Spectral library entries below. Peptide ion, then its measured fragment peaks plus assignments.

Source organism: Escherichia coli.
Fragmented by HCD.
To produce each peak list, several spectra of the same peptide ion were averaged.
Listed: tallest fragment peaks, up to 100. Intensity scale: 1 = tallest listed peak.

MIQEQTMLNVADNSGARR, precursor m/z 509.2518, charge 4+
BEGIN PEAKS
141.103 = 0.11
143.119 = 0.19
147.077 = 0.08
147.113 = 0.23
155.082 = 0.07
155.118 = 0.14
157.098 = 0.08
159.077 = 0.06
159.092 = 0.06
169.098 = 0.11
169.134 = 0.08
171.113 = 0.11
172.116 = 0.15
173.130 = 0.38
175.120 = 0.34 y1
183.114 = 0.20
183.150 = 0.11
185.093 = 0.04
185.166 = 0.35
186.124 = 0.30
187.072 = 0.05
187.108 = 0.07
197.129 = 0.07
200.140 = 0.64
201.124 = 0.19
203.103 = 0.06
204.135 = 0.15
205.101 = 0.06
211.108 = 0.10
211.145 = 0.09
212.104 = 0.15
213.088 = 0.06
213.124 = 0.13
213.160 = 0.16
214.120 = 0.09
215.140 = 0.10
217.138 = 0.44 a2
226.120 = 0.23
241.083 = 0.08
242.151 = 0.08
244.131 = 0.24
244.166 = 0.14
260.197 = 0.04
273.660 = 0.06 y5++
282.181 = 0.05
283.145 = 0.10
303.178 = 0.09
330.682 = 0.68 y6++
341.146 = 0.07
348.228 = 0.13
367.198 = 0.23
368.157 = 0.07
369.142 = 0.05
373.192 = 0.12 b3
388.194 = 0.15 y7++
423.714 = 0.62 y8++
425.181 = 0.15
452.179 = 0.08
473.248 = 0.36 y9++
478.241 = 0.08
521.757 = 0.21 y10-NH3++
529.287 = 0.07 y5-NH3
530.269 = 1.00 y10++
535.754 = 0.12
547.306 = 0.12
578.300 = 0.18 y11-NH3++
586.813 = 0.70 y11++
618.345 = 0.19
630.293 = 0.08 b5
643.330 = 0.10 y6-NH3
644.320 = 0.08
652.834 = 0.10
660.356 = 0.10 y6
695.449 = 0.32
702.856 = 0.11 y13++
713.333 = 0.15 b6-H2O
714.326 = 0.09 b6-H2O isotope
733.371 = 0.19
804.406 = 0.62
816.470 = 0.59
829.393 = 0.15 y8-NH3
END PEAKS
Confidence: almost certain, 99%

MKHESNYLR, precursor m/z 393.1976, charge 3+
BEGIN PEAKS
84.045 = 0.22 imm. E-H2O
84.081 = 0.47 imm. K-NH3
86.061 = 0.09
86.097 = 0.50 imm. L/I
87.056 = 0.06 imm. N
88.040 = 0.03
101.071 = 0.12
101.108 = 0.03 imm. K
102.055 = 0.33 imm. E
104.053 = 1.00 imm. M
110.072 = 0.49 imm. H
112.087 = 0.07 imm. R-NH3
115.087 = 0.05
116.071 = 0.04
129.066 = 0.03
129.102 = 0.67
130.086 = 0.11
136.076 = 0.58 imm. Y
138.066 = 0.02
141.102 = 0.03
147.113 = 0.14
156.113 = 0.02
157.097 = 0.03
157.133 = 0.14
158.092 = 0.08 y1-NH3
175.119 = 0.64 y1
185.128 = 0.12
199.071 = 0.03 internal-ES-H2O
199.105 = 0.04 b3++
202.082 = 0.03 internal-SN
217.082 = 0.03 internal-ES
218.150 = 0.08
226.137 = 0.07 y3++
231.124 = 0.29
239.114 = 0.05 internal-HE-CO
247.119 = 0.06
249.098 = 0.04 internal-HE-H2O
249.135 = 0.03
249.160 = 0.04
249.628 = 0.06
260.142 = 0.05 b2
263.626 = 0.03 b4++
266.131 = 0.04
266.161 = 0.08 internal-KH
267.108 = 0.13 internal-HE
271.176 = 0.08 y2-NH3
284.138 = 0.03
288.203 = 0.73 y2
293.144 = 0.04
295.103 = 0.02
298.137 = 0.03 b5-H2O++
307.142 = 0.05 b5++
315.658 = 0.13
322.644 = 0.03
332.647 = 0.03
336.130 = 0.03
341.653 = 0.04
355.650 = 0.04 b6-NH3++
356.515 = 0.02
365.847 = 0.03
377.194 = 0.03
379.191 = 0.07 b3-H2O
387.196 = 0.07 parent-H2O+++
387.523 = 0.10 parent-NH3+++
397.202 = 0.06 b3
431.697 = 0.05
433.203 = 0.03
434.240 = 0.03 y3-NH3
441.715 = 0.10
442.209 = 0.09
450.720 = 0.06 y7-H2O++
451.212 = 0.08 y7-NH3++
451.267 = 0.68 y3
459.725 = 0.49 y7++
461.251 = 0.06
468.182 = 0.02 internal-HESN
482.235 = 0.03 internal-KHES
501.329 = 0.13
506.254 = 0.07
514.251 = 0.03
514.765 = 0.06 y8-H2O++
515.259 = 0.14 y8-NH3++
523.772 = 0.23 y8++
548.283 = 0.07 y4-NH3
561.241 = 0.03
565.309 = 0.24 y4
576.276 = 0.03
579.252 = 0.04
595.266 = 0.06 b5-H2O
602.362 = 0.23
613.276 = 0.10 b5
634.329 = 0.03 y5-H2O
635.316 = 0.05 y5-NH3
652.341 = 0.26 y5
673.399 = 0.19
692.281 = 0.03
763.372 = 0.06 y6-H2O
764.361 = 0.08 y6-NH3
781.383 = 0.30 y6
918.442 = 0.10 y7
END PEAKS
Confidence: almost certain, 99%

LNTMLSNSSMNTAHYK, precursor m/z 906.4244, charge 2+
BEGIN PEAKS
129.102 = 0.05 y1-H2O
130.086 = 0.03 y1-NH3
137.723 = 0.03
147.113 = 0.08 y1
157.097 = 0.07
175.119 = 0.12
183.113 = 0.13 internal-LS-H2O
198.087 = 0.07 internal-NT-H2O
200.139 = 0.10 a2
201.123 = 0.03 internal-LS
205.100 = 0.16 internal-TM-CO
209.103 = 0.03 internal-AH
211.107 = 0.12 b2-NH3
215.085 = 0.03 internal-TM-H2O
216.098 = 0.21 internal-NT
217.137 = 0.08 internal-ML-CO
228.134 = 0.69 b2
233.095 = 0.24 internal-TM
245.132 = 0.06 internal-ML
268.129 = 0.04
283.176 = 0.06
285.155 = 0.06
301.130 = 0.13 internal-HY
301.187 = 0.04 a3
301.784 = 0.25
310.176 = 0.24 y2
311.171 = 0.47 b3-H2O
312.155 = 0.05 b3-NH3
319.142 = 0.06
328.169 = 0.04 internal-TML-H2O
329.128 = 0.08
329.182 = 1.00 b3
330.112 = 0.04
346.179 = 0.08 internal-TML
366.213 = 0.09
367.197 = 0.12
384.224 = 0.10
414.217 = 0.05
415.200 = 0.06
424.199 = 0.02 internal-NTAH
424.255 = 0.03
432.227 = 0.08 a4
442.212 = 0.19 b4-H2O
442.265 = 0.03
443.195 = 0.05 b4-NH3
447.234 = 0.40 y3
460.222 = 0.22 b4
518.271 = 0.16 y4
528.285 = 0.03
529.243 = 0.05
545.312 = 0.04 a5
555.295 = 0.05 b5-H2O
573.306 = 0.05 b5
619.319 = 0.12 y5
621.263 = 0.09
733.362 = 0.15 y6
864.402 = 0.12 y7
897.947 = 0.20
930.372 = 0.09
933.484 = 0.16
951.435 = 0.24 y8
1038.465 = 0.30 y9
1043.459 = 0.05
1093.435 = 0.08
1103.587 = 0.22
1135.485 = 0.06 y10-NH3
1152.509 = 0.33 y10
1174.625 = 0.16
1206.520 = 0.04
1221.529 = 0.07 y11-H2O
1222.518 = 0.15 y11-NH3
1239.542 = 0.98 y11
1334.614 = 0.05 y12-H2O
1335.605 = 0.10 y12-NH3
1352.624 = 0.48 y12
1483.666 = 0.14 y13
1584.723 = 0.10 y14
END PEAKS
Confidence: almost certain, 99%